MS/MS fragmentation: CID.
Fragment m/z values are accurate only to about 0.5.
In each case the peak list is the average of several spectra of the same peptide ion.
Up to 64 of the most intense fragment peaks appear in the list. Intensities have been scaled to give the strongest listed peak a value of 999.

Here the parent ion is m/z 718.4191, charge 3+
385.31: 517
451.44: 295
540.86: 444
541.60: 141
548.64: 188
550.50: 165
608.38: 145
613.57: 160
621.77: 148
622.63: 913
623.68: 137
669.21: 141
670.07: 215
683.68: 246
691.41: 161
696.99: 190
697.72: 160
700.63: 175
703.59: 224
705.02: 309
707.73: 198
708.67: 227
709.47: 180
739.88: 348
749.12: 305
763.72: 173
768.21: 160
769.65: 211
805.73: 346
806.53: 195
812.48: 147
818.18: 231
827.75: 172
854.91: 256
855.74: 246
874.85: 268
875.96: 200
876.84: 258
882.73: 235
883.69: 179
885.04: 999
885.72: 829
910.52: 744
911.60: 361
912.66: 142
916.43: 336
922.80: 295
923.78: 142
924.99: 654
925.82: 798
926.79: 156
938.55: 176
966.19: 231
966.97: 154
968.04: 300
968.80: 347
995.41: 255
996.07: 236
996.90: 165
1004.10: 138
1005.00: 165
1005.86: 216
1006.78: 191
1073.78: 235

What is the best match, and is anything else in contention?
(+304.21)-TIK(+304.21)EYPIAEDLPR 95%

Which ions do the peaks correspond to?
| m/z | ion |
|---|---|
| 385.31 | y3+ |
| 540.86 | b4++ |
| 622.63 | b5++ |
| 818.18 | y11++ |
| 827.75 | b9++ |
| 874.85 | y12++ |
| 885.04 | b10++ |
| 910.52 | y8+ |
| 911.60 | y8+ isotope |